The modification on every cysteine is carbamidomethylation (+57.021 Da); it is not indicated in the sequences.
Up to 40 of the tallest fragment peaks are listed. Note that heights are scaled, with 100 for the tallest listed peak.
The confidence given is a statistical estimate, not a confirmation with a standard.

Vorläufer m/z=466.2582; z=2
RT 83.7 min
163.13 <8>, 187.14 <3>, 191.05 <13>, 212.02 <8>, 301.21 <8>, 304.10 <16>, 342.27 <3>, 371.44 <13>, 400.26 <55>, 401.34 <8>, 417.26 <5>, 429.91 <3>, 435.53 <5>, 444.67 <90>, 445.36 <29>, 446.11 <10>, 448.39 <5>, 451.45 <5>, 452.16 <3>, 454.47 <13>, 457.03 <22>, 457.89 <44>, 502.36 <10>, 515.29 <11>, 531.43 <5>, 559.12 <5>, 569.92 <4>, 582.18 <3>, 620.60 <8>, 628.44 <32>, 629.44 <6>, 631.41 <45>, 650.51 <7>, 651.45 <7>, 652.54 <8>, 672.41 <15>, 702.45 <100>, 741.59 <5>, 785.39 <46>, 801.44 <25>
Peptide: [+43.0058]-SVAEEIIK - 90%
PTMs: carbamylation on the N-terminus
Chemical formula: C40H70N10O15
Precursor mass error: -0.4 ppm
Intensity explained: 36%
Cleavages seen: 6 of 7
Organism: Bacillus subtilis
Observed mass: 930.502 Da
Identified fragments: [(212.02, "b2-H2O"), (301.21, "b3"), (502.36, "y4"), (631.41, "y5"), (672.41, "b6"), (702.45, "y6"), (785.39, "b7"), (801.44, "y7")]

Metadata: Origin (species): Bacillus subtilis subsp. subtilis str. 168. Conditions of this sample: strain: 168 trp+; material: cells; extract: Lys-C digest; method: LTQ Orbitrap Elite, CID. Fragmented using CID. Expect fragment mass errors of up to 0.5 m/z.